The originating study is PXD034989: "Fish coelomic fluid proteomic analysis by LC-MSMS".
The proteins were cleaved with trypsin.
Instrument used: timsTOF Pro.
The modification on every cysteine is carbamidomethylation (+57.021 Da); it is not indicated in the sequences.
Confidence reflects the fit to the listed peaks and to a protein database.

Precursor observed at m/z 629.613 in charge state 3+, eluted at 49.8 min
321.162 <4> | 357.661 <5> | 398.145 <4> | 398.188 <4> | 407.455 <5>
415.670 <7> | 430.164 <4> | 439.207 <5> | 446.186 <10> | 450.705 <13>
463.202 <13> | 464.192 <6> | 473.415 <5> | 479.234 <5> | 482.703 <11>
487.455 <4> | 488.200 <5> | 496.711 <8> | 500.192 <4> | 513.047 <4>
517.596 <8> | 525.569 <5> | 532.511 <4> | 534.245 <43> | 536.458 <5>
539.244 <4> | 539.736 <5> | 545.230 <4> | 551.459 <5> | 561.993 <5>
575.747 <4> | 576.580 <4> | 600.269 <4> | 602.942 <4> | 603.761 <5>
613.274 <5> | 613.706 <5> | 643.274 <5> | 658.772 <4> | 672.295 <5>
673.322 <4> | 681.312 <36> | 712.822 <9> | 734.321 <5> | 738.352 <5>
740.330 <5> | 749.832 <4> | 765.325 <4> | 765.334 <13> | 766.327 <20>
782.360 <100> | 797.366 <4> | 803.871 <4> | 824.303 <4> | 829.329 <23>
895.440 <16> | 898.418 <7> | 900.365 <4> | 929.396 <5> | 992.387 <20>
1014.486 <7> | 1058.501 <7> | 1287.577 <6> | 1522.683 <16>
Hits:
  M[Oxidation]FAPHNDYITFACQR (99%)
Modifications: oxidation on M1
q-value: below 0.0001
Protein match: Sushi domain-containing protein (A0A8C2A7B5)
Precursor neutral mass: 1885.817 Da
Order not shown by the fragments: M1-P4, C13-R15
Fragment matches: 357.661 b6++, 446.186 y3-NH3+, 463.202 b4+, 464.192 int(PHND), 534.245 y4+, 600.269 b5+, 603.761 b10++, 681.312 y5+, 712.822 b12++, 740.330 int(PHNDYI), 765.334 y6-NH3+, 782.360 y6+, 829.329 b7+, 895.440 y7+, 992.387 b8+, 1058.501 y8+, 1287.577 y10+